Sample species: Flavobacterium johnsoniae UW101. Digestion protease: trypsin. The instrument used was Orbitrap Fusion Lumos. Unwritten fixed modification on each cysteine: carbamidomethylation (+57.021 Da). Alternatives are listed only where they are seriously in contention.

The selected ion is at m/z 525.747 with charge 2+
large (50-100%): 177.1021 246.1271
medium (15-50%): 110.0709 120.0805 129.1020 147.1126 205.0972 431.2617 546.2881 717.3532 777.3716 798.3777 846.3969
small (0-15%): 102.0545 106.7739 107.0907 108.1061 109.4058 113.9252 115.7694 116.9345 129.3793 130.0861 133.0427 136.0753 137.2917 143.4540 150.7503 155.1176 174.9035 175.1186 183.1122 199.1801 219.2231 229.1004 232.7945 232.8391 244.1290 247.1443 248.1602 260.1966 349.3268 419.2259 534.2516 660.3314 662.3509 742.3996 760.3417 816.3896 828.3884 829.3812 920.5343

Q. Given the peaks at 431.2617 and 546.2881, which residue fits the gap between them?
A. The observed gap, 115.0264, agrees with the residue mass of aspartate (D), 115.0269.

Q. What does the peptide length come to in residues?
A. 10 amino acid residues.

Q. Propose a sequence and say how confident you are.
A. GFEGNDGNLK
Confidence: confident
Alternatives: none found

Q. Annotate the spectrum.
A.
m/z 147.1126: y1
m/z 260.1966: y2
m/z 431.2617: y4
m/z 546.2881: y5
m/z 660.3314: y6
m/z 717.3532: y7
m/z 846.3969: y8
m/z 205.0972: b2
m/z 129.1020: y1-18
m/z 130.0861: y1-17
m/z 828.3884: y8-18
m/z 177.1021: a2
m/z 102.0545: E immonium
m/z 120.0805: F immonium

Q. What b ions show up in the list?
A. b2.

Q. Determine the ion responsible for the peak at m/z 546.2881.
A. m/z 546.2881 is assigned as y5, that is, the last 5 residues (DGNLK), charge 1+.

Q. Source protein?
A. YD repeat protein (Fjoh_0606, A5FMC0), residues 3041 to 3050.